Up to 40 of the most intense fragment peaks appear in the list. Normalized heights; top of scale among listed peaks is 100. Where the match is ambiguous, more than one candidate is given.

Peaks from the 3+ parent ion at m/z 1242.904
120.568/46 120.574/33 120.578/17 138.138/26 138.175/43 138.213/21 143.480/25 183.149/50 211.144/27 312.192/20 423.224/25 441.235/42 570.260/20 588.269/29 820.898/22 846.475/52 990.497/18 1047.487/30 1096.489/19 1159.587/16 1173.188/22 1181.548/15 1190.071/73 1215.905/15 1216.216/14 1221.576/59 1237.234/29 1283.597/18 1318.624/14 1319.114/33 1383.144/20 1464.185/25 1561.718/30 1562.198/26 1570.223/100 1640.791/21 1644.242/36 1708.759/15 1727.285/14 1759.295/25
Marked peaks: 183.149 is a2 | 211.144 is b2 | 312.192 is b3 | 423.224 is b4-H2O | 441.235 is b4 | 570.260 is b5-H2O | 588.269 is b5 | 820.898 is y15++ | 990.497 is y9 | 1181.548 is y21-NH3++ | 1190.071 is y21++ | 1221.576 is precursor-CH4SO+++ | 1237.234 is precursor-NH3+++ | 1318.624 is y24++ | 1464.185 is y26++ | 1561.718 is y28-NH3++ | 1570.223 is y28++ | 1640.791 is y15
Likeliest peptide: (+26.02)-ALTEM(+15.99)PDYQAADERPNNQPTTSTYGTANTENRK
P(correct): 40%

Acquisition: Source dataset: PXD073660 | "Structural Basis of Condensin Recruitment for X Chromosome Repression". Sample source (organism): Caenorhabditis elegans. Proteins were proteolysed with trypsin. MS instrument: Orbitrap Ascend.